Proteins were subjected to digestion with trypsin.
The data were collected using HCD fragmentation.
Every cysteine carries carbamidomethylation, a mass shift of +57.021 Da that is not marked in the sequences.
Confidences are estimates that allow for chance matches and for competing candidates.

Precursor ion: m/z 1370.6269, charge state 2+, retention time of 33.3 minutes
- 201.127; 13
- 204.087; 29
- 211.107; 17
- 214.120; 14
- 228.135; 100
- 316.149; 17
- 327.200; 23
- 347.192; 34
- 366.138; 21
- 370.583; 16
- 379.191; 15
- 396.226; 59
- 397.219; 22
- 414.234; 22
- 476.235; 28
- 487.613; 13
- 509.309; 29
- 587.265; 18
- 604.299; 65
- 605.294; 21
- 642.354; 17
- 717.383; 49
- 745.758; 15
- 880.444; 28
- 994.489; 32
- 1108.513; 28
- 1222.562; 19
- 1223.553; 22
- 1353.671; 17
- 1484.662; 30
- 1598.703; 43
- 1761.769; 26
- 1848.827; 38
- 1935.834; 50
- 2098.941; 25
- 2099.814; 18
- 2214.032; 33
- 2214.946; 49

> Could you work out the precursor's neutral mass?
2739.239 Da, obtained as 2 × (m/z − 1.00728).

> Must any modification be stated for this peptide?
No reportable modification.

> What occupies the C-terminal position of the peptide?
Lysine (K)

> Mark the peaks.
y3 = 347.192; y4 = 476.235; y5 = 604.299; y6 = 717.383; y7 = 880.444; y8 = 994.489; y9 = 1108.513; y10 = 1222.562; y12 = 1484.662; y13 = 1598.703; y14 = 1761.769; y15 = 1848.827; y16 = 1935.834; b2 = 228.135; b3 = 327.200; b4 = 414.234; b6 = 642.354; y5-NH3 = 587.265; b2-NH3 = 211.107; b4-H2O = 396.226; b5-H2O = 509.309; int. NV = 214.120; int. SID = 316.149

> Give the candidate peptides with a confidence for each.
LNVSIDYSSYNDFNNNYIQEAEK, probability 0.99

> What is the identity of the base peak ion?
At m/z 228.135: b2, corresponding to the first 2 residues (LN), charge 1+.